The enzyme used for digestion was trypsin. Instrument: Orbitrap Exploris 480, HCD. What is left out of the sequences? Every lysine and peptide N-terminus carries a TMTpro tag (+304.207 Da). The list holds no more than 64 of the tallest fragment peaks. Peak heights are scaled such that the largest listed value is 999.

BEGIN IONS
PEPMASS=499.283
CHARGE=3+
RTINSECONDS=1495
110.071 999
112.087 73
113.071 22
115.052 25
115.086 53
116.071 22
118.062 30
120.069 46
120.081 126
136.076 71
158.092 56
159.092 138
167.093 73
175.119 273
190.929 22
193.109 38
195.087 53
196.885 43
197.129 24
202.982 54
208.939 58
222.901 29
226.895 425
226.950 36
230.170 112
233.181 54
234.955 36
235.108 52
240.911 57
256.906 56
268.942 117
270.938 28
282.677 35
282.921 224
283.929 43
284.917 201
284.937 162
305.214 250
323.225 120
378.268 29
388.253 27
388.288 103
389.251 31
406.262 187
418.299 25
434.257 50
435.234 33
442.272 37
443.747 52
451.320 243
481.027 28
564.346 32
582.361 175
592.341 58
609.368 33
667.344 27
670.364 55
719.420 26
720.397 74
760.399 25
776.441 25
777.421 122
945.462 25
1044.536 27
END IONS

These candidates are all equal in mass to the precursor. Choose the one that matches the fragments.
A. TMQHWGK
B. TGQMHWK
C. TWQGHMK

TWQGHMK, listed as C. Looking at matched b and y ions, we get 2 for A, 2 for B and 8 for C.

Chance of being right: 99%
Peak identities:
451.320 y1
582.361 y2
719.420 y3
776.441 y4
406.262 b1
592.341 b2
720.397 b3
777.421 b4
760.399 b4-NH3
378.268 a1
564.346 a2
110.071 imm. H
159.092 imm. W
305.214 cleaved tag